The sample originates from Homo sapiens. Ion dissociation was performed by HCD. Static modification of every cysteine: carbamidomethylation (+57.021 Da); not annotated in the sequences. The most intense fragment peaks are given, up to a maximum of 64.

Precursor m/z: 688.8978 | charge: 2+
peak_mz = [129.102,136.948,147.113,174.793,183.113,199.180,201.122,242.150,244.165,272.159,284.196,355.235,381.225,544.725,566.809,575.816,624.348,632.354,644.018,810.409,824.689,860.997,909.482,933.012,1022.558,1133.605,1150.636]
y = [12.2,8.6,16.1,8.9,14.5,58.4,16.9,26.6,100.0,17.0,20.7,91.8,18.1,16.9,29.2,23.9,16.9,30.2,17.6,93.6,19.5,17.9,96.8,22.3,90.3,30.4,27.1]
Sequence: LLQLVADKDHPK (confidence 99%)
Calculated mass: 1375.7823 Da
Mass error: -0.9 ppm
Matched intensity: 83%
Bond coverage: 9 of 11
Peaks accounted for:
- 129.102: y1-18
- 147.113: y1
- 199.180: a2
- 242.150: int. LQ
- 244.165: y2
- 284.196: int. LVA
- 355.235: b3
- 381.225: y3
- 566.809: y10-18(2+)
- 575.816: y10(2+)
- 624.348: y5
- 632.354: y11(2+)
- 810.409: y7
- 909.482: y8
- 1022.558: y9
- 1133.605: y10-17
- 1150.636: y10